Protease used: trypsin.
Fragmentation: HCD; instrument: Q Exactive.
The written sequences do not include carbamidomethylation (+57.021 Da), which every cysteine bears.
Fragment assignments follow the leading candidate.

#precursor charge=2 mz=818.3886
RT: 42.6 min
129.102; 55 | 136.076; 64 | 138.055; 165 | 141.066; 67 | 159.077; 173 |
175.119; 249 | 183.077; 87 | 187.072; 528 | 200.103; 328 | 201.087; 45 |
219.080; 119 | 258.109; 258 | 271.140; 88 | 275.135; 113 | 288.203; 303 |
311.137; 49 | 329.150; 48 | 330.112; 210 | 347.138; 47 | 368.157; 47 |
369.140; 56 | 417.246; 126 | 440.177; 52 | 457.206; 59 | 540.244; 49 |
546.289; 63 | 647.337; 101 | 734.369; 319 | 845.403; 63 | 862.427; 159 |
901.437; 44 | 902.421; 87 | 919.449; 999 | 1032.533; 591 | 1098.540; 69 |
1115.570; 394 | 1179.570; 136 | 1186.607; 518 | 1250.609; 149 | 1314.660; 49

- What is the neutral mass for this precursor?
  It is 1634.763 Da, since (m/z − 1.00728) × 2 gives that value.

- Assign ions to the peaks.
  m/z 175.119: y1 +R
m/z 288.203: y2 +L
m/z 417.246: y3 +E
m/z 546.289: y4 +E
m/z 647.337: y5 +T
m/z 734.369: y6 +S
m/z 862.427: y7 +Q
m/z 919.449: y8 +G
m/z 1032.533: y9 +L
m/z 1179.570: y10 +M(ox)
m/z 1250.609: y11 +A
m/z 187.072: b2 +GE
m/z 258.109: b3 +A
m/z 457.206: b5 +QA
m/z 845.403: y7-NH3
m/z 901.437: y8-H2O
m/z 1115.570: y10-CH4SO
m/z 1186.607: y11-CH4SO
m/z 1314.660: y12-CH4SO
m/z 368.157: b4-H2O
m/z 369.140: b4-NH3
m/z 440.177: b5-NH3
m/z 540.244: b6-CH4SO
m/z 159.077: a2
m/z 183.077: int(EA-H2O)
m/z 200.103: int(AQ)
m/z 201.087: int(EA)
m/z 219.080: int(AM(ox))
m/z 271.140: int(AQA)
m/z 347.138: int(QAM(ox))

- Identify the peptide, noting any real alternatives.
  * GEAQAM(ox)LGQSTEELR 0.99

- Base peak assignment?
  The ion y8 gives the peak at m/z 919.449; it corresponds to the last 8 residues (GQSTEELR), charge 1+.